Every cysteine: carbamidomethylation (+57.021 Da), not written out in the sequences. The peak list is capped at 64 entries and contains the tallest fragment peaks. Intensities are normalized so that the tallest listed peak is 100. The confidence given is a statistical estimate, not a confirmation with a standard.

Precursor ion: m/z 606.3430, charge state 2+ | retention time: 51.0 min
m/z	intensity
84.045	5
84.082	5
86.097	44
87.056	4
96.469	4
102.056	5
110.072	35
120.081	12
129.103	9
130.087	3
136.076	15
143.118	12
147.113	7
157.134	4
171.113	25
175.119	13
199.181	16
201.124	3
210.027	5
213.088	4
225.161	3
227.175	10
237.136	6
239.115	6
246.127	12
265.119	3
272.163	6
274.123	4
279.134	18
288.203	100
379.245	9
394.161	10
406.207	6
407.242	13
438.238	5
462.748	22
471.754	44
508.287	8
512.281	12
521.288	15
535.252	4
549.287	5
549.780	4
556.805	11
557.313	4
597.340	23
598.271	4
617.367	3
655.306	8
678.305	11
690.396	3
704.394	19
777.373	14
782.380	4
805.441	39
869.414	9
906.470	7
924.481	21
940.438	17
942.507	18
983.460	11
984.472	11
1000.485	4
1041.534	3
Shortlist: {"VAVHTSITDLR": "confident"}
Modified residues: none; Calculated mass: 1210.6670 Da; Mass error: +3.7 ppm; Matched intensity: 64%; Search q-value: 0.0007; Source protein: Coatomer subunit beta (WBGene00273962, A0A2A6B6E3); Position in protein: 878-888; Taxon: Pristionchus pacificus; Observed mass: 1210.671 Da
Annotation:
86.097: L/I immonium
110.072: H immonium
143.118: a2
171.113: b2
175.119: y1
201.124: internal SI
237.136: internal VH
239.115: internal HT
288.203: y2
379.245: a4
407.242: b4
462.748: b9^2
471.754: y8^2
508.287: b5
512.281: y9-18^2
521.288: y9^2
556.805: y10^2
597.340: precursor-18^2
617.367: y5
690.396: b7-18
704.394: y6
805.441: y7
906.470: b9-18
924.481: b9
942.507: y8

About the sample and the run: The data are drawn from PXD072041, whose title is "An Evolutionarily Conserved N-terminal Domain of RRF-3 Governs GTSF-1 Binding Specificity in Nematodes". Organisms in this study: Caenorhabditis briggsae and Pristionchus pacificus. Experimental condition: material: whole animals (gravid adults); genotype: wild type; treatment: IgG control (rabbit IgG); time: adult; extract: immunoprecipitation. The digesting enzyme was trypsin. Run on Q Exactive Plus, fragmented with HCD.